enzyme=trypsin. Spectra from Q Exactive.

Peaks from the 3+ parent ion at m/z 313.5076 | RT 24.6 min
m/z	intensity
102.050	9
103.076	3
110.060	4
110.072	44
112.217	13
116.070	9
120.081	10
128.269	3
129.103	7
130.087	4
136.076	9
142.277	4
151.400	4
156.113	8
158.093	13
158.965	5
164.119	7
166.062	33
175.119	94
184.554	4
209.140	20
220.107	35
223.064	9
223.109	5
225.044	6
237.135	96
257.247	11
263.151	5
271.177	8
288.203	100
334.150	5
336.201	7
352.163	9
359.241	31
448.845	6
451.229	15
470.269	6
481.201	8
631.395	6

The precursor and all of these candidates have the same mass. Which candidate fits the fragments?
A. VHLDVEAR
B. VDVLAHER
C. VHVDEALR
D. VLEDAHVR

It is C, VHVDEALR. Number of matched b and y ions: 2 for A, 1 for B, 6 for C and 1 for D.

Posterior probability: 99%
Fragment assignments: 110.072 = imm. H; 158.093 = y1-NH3; 175.119 = y1; 209.140 = a2; 237.135 = b2; 271.177 = y2-NH3; 288.203 = y2; 336.201 = b3; 352.163 = int HVD; 359.241 = y3; 451.229 = b4; 470.269 = y4-H2O; 481.201 = int HVDE